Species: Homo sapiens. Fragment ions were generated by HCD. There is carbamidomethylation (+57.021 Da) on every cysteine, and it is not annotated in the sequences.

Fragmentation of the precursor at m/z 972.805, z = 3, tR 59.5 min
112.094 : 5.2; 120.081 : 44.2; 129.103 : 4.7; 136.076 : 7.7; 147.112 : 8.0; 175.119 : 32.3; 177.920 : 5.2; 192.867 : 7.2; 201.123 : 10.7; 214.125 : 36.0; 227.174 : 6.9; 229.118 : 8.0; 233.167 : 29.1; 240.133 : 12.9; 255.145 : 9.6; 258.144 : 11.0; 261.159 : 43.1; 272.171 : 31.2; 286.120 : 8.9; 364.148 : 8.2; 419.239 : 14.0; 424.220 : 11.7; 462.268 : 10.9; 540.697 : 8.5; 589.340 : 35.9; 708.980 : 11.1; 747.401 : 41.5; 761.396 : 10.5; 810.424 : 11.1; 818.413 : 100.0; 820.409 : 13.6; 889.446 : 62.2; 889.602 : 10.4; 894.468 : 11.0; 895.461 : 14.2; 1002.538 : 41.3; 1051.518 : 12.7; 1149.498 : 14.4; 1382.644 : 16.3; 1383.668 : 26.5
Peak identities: 818.413 (y8), 889.446 (y9), 120.081 (immonium F), 261.159 (internal-LF), 1002.538 (y10), 589.340 (y5), 175.119 (y1), 272.171 (y2), 419.239 (y3), 424.220 (internal-LFY), 761.396 (y7), 255.145 (y2-NH3), 286.120 (internal-PMG), 136.076 (immonium Y), 227.174 (internal-LL)
Assignment: RLFYVGDGANDFCPMGLLAGGDVAFPR via the M+1 peak (90%)
Modifications: only the fixed ones
Chemical formula: C131H195N35O37S2
Monoisotopic mass: 2914.3895 Da
Intensity explained: 57%
Backbone bonds with an ion: 8 of 26
Neutral mass: 2915.393 Da (M+1 peak)
Residues whose order the peaks leave open: R1-L17, G21-D22, V23-A24